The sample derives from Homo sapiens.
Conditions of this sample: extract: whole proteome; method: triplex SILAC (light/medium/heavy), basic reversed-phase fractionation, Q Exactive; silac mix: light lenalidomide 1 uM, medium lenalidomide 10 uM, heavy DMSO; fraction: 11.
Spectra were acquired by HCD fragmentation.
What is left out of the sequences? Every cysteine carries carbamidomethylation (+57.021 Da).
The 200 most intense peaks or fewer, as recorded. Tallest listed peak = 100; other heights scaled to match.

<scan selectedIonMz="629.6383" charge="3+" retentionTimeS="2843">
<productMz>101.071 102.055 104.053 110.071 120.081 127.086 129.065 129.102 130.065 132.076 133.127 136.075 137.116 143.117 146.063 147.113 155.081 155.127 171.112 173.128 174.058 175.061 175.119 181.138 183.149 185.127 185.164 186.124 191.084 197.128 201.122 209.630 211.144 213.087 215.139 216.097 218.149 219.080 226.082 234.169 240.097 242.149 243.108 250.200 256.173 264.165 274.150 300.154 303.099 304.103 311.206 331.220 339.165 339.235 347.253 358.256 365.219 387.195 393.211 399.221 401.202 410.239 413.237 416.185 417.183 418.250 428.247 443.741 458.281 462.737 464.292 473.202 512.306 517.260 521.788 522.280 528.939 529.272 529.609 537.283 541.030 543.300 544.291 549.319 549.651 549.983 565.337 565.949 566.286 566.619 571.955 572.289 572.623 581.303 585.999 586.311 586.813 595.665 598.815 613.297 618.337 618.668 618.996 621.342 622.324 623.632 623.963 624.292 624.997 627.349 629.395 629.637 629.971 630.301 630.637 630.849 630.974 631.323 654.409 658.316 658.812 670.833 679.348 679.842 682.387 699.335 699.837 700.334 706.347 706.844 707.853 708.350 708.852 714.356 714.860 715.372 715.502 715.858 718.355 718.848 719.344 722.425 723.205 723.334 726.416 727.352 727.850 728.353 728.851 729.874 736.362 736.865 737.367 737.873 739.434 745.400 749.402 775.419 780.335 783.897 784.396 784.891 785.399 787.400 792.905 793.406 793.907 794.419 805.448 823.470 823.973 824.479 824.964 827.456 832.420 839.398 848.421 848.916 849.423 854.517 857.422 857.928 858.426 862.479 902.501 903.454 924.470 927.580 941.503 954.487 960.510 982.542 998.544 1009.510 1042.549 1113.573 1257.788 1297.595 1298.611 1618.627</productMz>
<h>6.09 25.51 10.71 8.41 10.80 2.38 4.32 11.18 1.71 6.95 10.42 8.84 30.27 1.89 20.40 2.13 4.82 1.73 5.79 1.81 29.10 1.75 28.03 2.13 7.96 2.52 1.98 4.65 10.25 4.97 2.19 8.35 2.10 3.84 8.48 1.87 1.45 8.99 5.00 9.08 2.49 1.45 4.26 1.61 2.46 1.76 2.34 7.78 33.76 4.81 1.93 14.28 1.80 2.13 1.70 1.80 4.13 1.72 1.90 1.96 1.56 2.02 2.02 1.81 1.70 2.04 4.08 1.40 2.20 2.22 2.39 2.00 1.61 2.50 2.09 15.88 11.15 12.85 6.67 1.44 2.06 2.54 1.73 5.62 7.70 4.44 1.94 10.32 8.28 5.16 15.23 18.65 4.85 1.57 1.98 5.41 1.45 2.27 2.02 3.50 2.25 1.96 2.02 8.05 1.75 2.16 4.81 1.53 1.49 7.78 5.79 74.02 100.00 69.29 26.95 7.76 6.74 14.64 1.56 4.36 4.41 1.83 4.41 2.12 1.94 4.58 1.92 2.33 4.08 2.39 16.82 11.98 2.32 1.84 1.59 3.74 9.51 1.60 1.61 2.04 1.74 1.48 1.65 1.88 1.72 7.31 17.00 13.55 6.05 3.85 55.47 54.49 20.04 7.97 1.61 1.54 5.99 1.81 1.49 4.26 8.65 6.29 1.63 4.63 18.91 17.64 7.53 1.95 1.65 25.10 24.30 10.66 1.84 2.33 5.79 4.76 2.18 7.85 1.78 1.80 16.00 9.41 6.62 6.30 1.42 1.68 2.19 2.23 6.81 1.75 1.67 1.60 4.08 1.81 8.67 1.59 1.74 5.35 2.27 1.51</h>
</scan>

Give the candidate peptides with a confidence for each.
{"[Acetyl]-MELGGGEERLPEESRR": "99%"}

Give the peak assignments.
629.971 is precursor 3+ M+1, 629.637 is precursor 3+, 630.301 is precursor 3+ M+2, 736.362 is y13 2+, 736.865 is y13 2+ M+1, 303.099 is b2, 174.058 is b1, 175.119 is y1, 630.637 is precursor 3+ M+3, 102.055 is imm E, 146.063 is a1, 737.367 is y13 2+ M+2, 792.905 is y14 2+, 572.289 is y15 3+ M+1, 793.406 is y14 2+ M+1, 727.850 is y13-NH3 2+, 707.853 is y12 2+, 857.422 is y15 2+, 571.955 is y15 3+, 331.220 is y2, 728.353 is y13-NH3 2+ M+1, 529.272 is y14 3+ M+1, 708.350 is y12 2+ M+1, 528.939 is y14 3+, 104.053 is imm M, 857.928 is y15 2+ M+1, 784.396 is y14-NH3 2+, 209.630 is y3 2+, 737.873 is y13 2+ M+3, 848.916 is y15-NH3 2+, 300.154 is int ELG, 793.907 is y14 2+ M+2, 727.352 is y13-H2O 2+, 529.609 is y14 3+ M+2, 858.426 is y15 2+ M+2, 728.851 is y13-NH3 2+ M+2, 586.311 is y9 2+, 572.623 is y15 3+ M+2, 623.963 is precursor-NH3 3+, 304.103 is b2 M+1, 699.335 is y12-NH3 2+, 679.348 is y11 2+, 783.897 is y14-H2O 2+, 274.150 is y4 2+, 700.334 is y12-NH3 2+ M+2, 708.852 is y12 2+ M+2, 848.421 is y15-H2O 2+, 623.632 is precursor-H2O 3+, 521.788 is y8 2+, 418.250 is y3, 473.202 is b4, 699.837 is y12-NH3 2+ M+1, 670.833 is y11-NH3 2+, 416.185 is b3, 849.423 is y15-NH3 2+ M+1, 175.061 is b1 M+1, 387.195 is y6 2+, 624.292 is precursor-NH3 3+ M+1, 586.813 is y9 2+ M+1, 443.741 is y7 2+